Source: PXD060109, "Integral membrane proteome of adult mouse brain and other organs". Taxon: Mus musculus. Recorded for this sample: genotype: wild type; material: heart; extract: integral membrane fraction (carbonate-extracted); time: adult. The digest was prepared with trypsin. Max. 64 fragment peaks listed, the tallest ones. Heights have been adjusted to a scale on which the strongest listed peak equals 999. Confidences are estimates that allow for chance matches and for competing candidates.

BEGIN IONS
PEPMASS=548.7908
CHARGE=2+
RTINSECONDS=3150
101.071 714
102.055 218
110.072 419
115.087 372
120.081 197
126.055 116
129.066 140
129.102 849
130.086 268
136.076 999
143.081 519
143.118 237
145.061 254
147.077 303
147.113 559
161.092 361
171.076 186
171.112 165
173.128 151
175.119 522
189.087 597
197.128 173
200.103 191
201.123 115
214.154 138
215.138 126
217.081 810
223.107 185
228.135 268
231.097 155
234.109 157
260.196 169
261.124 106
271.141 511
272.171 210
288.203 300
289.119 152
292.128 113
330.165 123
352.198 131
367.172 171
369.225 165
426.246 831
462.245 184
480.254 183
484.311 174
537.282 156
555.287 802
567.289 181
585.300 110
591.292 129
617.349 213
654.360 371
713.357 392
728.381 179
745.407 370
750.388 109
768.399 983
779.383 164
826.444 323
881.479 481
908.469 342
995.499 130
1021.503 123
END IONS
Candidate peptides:
1) AAQIGAHTLSGA [0.99]
Modifications: none
Precursor error: -0.2 ppm
Bond coverage: 7 of 11
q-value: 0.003
Peptide ends: one end was not made by the enzyme
Marked peaks: imm Q = 101.071; imm H = 110.072; a2 = 115.087; y2-18 = 129.066; b2 = 143.081; y2 = 147.077; y3 = 234.109; b3 = 271.141; y6-18 = 567.289; y6 = 585.300; y8 = 713.357; b8 = 750.388; y9 = 826.444